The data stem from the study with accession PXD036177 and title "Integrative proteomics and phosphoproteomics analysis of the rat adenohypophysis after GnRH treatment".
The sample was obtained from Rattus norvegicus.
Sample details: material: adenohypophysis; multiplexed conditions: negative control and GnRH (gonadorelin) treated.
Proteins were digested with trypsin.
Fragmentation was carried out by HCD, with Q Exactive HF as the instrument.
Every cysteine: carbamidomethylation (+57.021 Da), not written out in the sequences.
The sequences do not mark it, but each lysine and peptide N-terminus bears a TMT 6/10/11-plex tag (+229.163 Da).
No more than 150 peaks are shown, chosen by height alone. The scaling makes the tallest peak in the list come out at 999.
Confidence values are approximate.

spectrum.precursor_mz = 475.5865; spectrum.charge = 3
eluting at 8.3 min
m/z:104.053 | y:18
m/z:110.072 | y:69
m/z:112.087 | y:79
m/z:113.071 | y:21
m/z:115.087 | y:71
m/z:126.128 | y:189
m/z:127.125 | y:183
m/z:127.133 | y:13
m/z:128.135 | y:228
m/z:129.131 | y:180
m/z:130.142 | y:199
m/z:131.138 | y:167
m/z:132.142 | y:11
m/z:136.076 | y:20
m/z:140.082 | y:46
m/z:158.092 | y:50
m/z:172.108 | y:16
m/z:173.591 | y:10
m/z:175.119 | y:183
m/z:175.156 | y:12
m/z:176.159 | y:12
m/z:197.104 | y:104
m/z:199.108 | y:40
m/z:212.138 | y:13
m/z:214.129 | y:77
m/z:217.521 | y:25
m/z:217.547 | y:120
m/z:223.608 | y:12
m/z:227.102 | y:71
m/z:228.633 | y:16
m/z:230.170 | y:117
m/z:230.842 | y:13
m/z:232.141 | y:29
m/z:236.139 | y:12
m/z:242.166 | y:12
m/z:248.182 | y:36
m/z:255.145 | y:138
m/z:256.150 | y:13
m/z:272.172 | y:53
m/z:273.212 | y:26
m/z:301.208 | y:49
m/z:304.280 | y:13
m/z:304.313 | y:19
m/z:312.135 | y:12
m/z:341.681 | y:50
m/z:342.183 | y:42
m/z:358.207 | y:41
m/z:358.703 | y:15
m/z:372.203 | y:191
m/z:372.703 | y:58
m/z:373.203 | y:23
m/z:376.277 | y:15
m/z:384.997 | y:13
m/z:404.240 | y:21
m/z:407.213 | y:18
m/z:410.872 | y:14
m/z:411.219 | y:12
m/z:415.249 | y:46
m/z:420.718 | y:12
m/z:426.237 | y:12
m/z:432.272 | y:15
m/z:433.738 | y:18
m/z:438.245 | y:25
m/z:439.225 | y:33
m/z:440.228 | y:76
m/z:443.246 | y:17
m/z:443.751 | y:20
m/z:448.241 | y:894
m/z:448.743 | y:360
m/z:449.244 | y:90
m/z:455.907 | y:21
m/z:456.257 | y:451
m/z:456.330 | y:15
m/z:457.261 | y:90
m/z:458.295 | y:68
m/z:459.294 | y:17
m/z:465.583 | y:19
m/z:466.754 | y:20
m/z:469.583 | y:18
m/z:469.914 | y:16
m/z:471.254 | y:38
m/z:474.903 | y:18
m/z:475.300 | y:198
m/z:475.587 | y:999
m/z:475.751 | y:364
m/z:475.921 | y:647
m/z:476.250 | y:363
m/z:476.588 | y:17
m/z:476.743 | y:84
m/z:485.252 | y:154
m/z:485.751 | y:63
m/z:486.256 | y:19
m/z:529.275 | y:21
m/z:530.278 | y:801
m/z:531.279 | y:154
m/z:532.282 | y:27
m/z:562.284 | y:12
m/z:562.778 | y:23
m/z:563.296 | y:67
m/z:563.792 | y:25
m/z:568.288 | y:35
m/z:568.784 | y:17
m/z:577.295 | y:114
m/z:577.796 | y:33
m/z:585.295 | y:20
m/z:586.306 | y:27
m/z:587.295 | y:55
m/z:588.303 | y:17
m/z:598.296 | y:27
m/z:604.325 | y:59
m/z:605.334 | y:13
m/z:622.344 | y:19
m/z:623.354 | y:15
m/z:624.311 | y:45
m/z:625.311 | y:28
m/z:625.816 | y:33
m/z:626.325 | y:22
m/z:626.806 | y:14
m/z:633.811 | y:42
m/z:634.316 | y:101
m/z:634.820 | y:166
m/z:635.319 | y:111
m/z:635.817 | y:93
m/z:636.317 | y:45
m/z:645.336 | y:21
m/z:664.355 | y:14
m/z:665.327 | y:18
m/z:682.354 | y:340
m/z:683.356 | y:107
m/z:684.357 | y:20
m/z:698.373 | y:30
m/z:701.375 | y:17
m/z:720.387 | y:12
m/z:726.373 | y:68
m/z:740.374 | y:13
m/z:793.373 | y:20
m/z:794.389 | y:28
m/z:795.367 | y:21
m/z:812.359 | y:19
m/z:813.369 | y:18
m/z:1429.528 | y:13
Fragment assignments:
immonium R-NH3: 112.09
reporter ion: 126.13
reporter ion: 127.13
reporter ion: 127.13
reporter ion: 128.14
reporter ion: 129.13
reporter ion: 130.14
reporter ion: 131.14
reporter ion iso1: 132.14
y1-NH3: 158.09
y1: 175.12
PE-CO internal: 199.11
GR internal: 214.13
PE internal: 227.10
y4^2: 228.63
cleaved tag: 230.17
y2-NH3: 255.15
y2-NH3 iso1: 256.15
y2: 272.17
a1: 273.21
b1: 301.21
y6^2: 341.68
y6^2 iso1: 342.18
b6^2: 372.20
b6^2 iso1: 372.70
b6^2 iso2: 373.20
y7-NH3^2: 411.22
b3: 415.25
y4-H2O: 438.25
GRPE internal: 440.23
y8^2: 448.24
y8^2 iso1: 448.74
y8^2 iso2: 449.24
y4: 456.26
y4 iso1: 457.26
precursor-H2O^3: 469.58
precursor-H2O^3 iso1: 469.91
precursor^3: 475.59
precursor^3 iso1: 475.92
b8^2: 485.25
b8^2 iso1: 485.75
b8^2 iso2: 486.26
b4: 530.28
b4 iso1: 531.28
b4 iso2: 532.28
y11^2: 562.78
b10-H2O^2: 568.29
b10^2: 577.30
b10^2 iso1: 577.80
y5: 585.30
b5: 587.30
b5 iso1: 588.30
b11^2: 625.82
y6-NH3: 665.33
y6: 682.35
y6 iso1: 683.36
y6 iso2: 684.36
b6-NH3: 726.37
ID: AGGDGRPEPSPR
Assignment confidence: confident
PTMs: only the fixed ones
Theoretical neutral mass: 1423.7371 Da
Bonds covered: 9 of 11
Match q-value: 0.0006
Peptide ends: one end was not made by the enzyme
Order not fixed by the main ion series: P9-S10